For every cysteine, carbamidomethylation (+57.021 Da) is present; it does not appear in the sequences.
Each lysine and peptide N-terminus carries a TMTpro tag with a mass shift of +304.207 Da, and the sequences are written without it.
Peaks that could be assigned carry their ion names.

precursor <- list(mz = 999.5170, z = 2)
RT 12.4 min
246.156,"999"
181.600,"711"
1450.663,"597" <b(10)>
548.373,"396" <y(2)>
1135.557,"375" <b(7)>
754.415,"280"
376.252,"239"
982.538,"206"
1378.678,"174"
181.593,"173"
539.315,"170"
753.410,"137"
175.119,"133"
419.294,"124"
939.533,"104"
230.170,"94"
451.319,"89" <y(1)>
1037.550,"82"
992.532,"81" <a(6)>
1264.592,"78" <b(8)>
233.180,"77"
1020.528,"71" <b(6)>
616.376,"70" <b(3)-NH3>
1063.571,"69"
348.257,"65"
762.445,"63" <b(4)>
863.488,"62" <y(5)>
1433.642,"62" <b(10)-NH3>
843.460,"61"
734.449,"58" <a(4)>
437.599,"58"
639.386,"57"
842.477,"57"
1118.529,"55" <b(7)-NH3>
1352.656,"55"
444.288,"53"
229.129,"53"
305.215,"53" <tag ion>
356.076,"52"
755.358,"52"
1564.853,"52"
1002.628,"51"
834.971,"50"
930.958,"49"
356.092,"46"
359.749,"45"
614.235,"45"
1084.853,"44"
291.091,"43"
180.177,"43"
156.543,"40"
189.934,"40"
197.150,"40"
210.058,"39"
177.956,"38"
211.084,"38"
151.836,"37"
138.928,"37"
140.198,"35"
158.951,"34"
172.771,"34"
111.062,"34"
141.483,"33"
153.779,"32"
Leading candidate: RTAEEEDEADPK (almost certain)
PTMs: only the fixed ones
Molecular formula: C71[13C]14H138N18[15N]4O32
Precursor error: -0.2 ppm
Share of listed intensity explained: 28%
Cleavages seen: 6 of 11
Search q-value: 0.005
Protein: Parathymosin (Ptms, Q9D0J8)
Position in protein: 80-91
Taxon: Mus musculus
Order not shown by the fragments: R1-E4, A9-D10

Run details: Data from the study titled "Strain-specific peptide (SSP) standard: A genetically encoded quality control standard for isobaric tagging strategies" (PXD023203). Source species: Mus musculus. The sample: material: liver; mixed channels: liver from 8 mouse strains (129S1/SvImJ, A/J, C57BL/6J, CAST/EiJ, NOD/ShiLtJ, NZO/HlLtJ, PWK/PhJ, WSB/EiJ). Protease: trypsin. Fragmentation was carried out by HCD, with Orbitrap Eclipse as the instrument.